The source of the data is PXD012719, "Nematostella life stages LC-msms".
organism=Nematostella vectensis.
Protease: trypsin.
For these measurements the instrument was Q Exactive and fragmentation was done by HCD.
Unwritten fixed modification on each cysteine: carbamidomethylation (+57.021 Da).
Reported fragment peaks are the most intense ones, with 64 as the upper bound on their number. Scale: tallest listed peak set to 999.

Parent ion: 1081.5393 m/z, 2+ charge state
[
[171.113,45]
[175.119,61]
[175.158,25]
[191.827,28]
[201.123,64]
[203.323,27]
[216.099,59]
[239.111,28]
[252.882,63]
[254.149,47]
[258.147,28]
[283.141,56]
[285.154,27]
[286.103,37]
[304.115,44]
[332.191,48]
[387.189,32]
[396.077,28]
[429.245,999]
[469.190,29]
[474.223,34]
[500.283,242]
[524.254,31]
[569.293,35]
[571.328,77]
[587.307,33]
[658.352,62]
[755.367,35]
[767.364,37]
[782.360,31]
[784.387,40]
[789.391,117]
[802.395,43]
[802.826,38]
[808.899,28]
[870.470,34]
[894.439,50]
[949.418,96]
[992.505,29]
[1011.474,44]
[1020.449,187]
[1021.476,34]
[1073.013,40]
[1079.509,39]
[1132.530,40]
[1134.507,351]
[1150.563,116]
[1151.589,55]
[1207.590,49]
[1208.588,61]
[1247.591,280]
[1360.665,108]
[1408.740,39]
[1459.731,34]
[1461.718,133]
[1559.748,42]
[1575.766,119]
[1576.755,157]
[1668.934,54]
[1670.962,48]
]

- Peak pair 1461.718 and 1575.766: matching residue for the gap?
  A difference of 114.048 is observed; it matches asparagine (N), residue mass 114.043.

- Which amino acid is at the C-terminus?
  Lysine (K).

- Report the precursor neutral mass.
  Applying (m/z − 1.00728) × 2 yields 2161.064 Da.

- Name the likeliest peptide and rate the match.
  AVTDSINTLLNACMSAAPGQK
Reliability: 90%

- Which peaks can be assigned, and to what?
  171.113 = b2; 201.123 = int(VT); 216.099 = int(NT); 254.149 = b3-H2O; 258.147 = y2-NH3; 283.141 = int(PGQ); 286.103 = int(TDS-H2O); 304.115 = int(TDS); 332.191 = y3; 387.189 = b4; 429.245 = y4; 474.223 = b5; 500.283 = y5; 569.293 = b6-H2O; 571.328 = y6; 587.307 = b6; 658.352 = y7; 784.387 = b8-H2O; 789.391 = y8; 802.395 = b8; 949.418 = y9; 1020.449 = y10; 1073.013 = precursor-NH3²⁺; 1134.507 = y11; 1247.591 = y12; 1360.665 = y13; 1461.718 = y14; 1575.766 = y15

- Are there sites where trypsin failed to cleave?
  None were missed.

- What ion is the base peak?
  m/z 429.245 is labelled y4, which refers to the last 4 residues (PGQK), charge 1+.